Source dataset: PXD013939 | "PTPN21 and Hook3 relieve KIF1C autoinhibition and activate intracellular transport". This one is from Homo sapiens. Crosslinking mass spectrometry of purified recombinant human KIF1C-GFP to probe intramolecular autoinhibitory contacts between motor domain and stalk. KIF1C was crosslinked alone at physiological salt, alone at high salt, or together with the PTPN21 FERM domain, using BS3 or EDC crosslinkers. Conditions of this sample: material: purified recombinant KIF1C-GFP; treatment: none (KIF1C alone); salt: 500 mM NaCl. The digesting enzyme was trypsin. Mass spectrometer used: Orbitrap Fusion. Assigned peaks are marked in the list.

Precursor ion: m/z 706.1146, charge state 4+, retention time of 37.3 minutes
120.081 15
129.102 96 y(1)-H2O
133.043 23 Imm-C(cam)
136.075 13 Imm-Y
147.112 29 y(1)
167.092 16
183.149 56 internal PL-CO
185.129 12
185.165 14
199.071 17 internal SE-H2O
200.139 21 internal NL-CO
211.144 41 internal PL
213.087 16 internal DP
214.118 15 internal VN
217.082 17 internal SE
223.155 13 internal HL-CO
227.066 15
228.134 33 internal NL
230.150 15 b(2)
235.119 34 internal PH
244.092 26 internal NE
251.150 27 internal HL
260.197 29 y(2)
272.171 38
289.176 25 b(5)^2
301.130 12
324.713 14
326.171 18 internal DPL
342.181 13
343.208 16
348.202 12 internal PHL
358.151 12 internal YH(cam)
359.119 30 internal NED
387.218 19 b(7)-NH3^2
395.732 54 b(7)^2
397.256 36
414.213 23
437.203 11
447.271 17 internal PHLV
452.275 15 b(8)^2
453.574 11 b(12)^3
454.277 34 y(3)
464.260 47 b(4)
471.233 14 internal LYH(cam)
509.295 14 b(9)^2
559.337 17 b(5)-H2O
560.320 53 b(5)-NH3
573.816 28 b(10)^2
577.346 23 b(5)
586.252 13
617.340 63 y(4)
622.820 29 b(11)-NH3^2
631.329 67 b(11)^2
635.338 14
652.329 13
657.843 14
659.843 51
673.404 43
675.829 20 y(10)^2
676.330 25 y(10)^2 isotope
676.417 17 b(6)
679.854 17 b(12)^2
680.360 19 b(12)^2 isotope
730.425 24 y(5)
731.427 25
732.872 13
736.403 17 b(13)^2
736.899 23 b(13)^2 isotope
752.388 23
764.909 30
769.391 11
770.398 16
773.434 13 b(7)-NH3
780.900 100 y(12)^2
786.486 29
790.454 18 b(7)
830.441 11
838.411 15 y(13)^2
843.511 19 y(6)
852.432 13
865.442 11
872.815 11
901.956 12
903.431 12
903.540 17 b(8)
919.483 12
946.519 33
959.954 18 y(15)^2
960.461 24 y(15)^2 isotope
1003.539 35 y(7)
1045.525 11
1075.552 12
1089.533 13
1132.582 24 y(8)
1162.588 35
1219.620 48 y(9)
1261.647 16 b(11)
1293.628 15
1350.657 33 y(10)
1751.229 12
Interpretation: KTPHLVNLNEDPLMSEC(cam)LLYH(cam)IK
How sure: toss-up
Alternative assignments: KTPHLVNLNEDPLMSE(cam)C(cam)LLYHIK, long shot; KTPHLVNLNEDPLM(cam)SEC(cam)LLYHIK, long shot
The site of the modification is ambiguous.